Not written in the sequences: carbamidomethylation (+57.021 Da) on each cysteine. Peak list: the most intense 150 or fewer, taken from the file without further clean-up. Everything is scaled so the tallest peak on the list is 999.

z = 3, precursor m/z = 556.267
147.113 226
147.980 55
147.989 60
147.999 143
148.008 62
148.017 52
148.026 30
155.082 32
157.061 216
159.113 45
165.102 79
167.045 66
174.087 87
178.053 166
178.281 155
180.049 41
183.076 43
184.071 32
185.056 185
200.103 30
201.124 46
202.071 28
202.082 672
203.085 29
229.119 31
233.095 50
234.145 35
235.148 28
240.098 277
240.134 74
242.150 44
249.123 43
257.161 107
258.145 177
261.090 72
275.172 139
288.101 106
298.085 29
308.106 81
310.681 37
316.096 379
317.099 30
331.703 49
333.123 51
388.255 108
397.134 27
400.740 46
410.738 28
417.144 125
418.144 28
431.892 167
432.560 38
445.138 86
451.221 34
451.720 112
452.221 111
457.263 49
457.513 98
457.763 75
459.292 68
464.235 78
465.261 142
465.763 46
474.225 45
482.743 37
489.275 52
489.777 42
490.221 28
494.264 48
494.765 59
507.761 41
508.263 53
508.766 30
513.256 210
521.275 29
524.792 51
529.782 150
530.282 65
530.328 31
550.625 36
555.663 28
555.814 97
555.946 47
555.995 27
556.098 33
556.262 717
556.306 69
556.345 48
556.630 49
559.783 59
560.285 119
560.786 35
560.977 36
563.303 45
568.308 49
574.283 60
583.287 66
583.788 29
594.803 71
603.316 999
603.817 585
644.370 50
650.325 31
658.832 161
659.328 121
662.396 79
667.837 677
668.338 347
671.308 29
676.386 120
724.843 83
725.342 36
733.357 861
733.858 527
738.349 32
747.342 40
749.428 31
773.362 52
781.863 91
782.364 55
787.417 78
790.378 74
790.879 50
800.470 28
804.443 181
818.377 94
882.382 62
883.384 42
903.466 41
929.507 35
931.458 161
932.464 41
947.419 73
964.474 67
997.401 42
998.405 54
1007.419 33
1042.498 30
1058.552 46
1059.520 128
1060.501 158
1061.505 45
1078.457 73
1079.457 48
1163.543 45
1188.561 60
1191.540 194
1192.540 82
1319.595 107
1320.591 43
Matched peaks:
603.32 → y10++
733.36 → y12++
556.26 → p+++
667.84 → y11++
202.08 → b2
603.82 → y10++ M+1
733.86 → y12++ M+1
316.10 → b3-NH3
668.34 → y11++ M+1
147.11 → y1
185.06 → b2-NH3
258.15 → y2-NH3
658.83 → y11-H2O++
529.78 → y9++
465.26 → y8++
275.17 → y2
659.33 → y11-H2O++ M+1
388.26 → y3
257.16 → y2-H2O
781.86 → y13-NH3++
174.09 → a2
445.14 → b4-NH3
724.84 → y12-NH3++
790.38 → y13++
261.09 → internal-ME
594.80 → y10-NH3++
459.29 → y4
530.28 → y9++ M+1
782.36 → y13-NH3++ M+1
333.12 → b3
790.88 → y13++ M+1
233.10 → internal-ME-CO
644.37 → y6
1058.55 → y9
465.76 → y8++ M+1
400.74 → y7++
242.15 → internal-LQ
725.34 → y12-NH3++ M+1
929.51 → y8
184.07 → b2-H2O
530.33 → y5
317.10 → b3-NH3 M+1
203.09 → b2 M+1
800.47 → y7
Assignment: SNMEFEERNAALQK (confident)
Elemental formula: C69H111N21O25S; Matched intensity: 55%; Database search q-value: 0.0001

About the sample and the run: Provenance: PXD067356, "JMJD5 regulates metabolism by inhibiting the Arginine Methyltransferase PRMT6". Organisms in this study: Homo sapiens and Mus musculus. PAC digest on HILIC beads (KingFisher) with trypsin; nanoLC on 25 cm Aurora C18 column, 70 min gradient; Orbitrap Fusion Lumos, DIA mode (45 windows). Recorded for this sample: genotype: JMJD5 wild type. The sample was digested using trypsin. Mass spectrometer Orbitrap Fusion Lumos, fragmentation HCD.